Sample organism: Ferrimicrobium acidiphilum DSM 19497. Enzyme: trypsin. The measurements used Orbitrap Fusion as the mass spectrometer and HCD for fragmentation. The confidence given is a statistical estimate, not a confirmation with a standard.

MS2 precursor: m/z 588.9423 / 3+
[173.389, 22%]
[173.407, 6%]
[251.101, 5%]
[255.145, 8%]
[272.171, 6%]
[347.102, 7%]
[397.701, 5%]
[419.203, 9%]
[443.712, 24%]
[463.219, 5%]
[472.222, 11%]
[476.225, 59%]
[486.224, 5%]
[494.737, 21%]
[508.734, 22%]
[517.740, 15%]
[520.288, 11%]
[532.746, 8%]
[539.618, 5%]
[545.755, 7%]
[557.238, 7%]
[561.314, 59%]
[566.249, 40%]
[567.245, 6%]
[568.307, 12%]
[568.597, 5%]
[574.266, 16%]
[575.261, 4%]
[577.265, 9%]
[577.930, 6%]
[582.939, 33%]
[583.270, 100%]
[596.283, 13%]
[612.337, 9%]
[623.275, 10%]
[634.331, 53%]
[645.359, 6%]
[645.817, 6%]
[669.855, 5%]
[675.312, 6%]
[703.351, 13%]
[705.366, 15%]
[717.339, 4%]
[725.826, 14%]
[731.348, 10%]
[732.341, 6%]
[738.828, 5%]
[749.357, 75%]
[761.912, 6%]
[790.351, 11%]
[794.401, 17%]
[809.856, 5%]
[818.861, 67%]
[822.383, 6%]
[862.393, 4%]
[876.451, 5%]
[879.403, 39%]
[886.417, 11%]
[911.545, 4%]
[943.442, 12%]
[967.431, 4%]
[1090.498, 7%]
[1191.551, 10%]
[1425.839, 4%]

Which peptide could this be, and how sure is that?
KGEC[+57.0215]VTFGHN[+0.9840]NFTPR [99%]

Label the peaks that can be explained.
{"p-NH3^3+": 583.270, "y6": 749.357, "y14^2+": 818.861, "y5": 634.331, "b10^2+": 566.249, "b8": 879.403, "p-H2O^3+": 582.939, "y7^2+": 443.712, "b9^2+": 508.734, "b5": 574.266, "y12^2+": 725.826, "y10^2+": 596.283, "y8": 943.442, "y7": 886.417, "y4": 520.288, "y8^2+": 472.222, "y13^2+": 790.351, "b11^2+": 623.275, "y6-H2O": 731.348, "y10": 1191.551, "y2-NH3": 255.145, "int. GEC[+57.0215]": 347.102, "y9": 1090.498, "y9^2+": 545.755, "b5-NH3": 557.238, "b7": 822.383, "b6": 675.312, "y11^2+": 645.817, "y2": 272.171, "y8-H2O^2+": 463.219, "y14-H2O^2+": 809.856}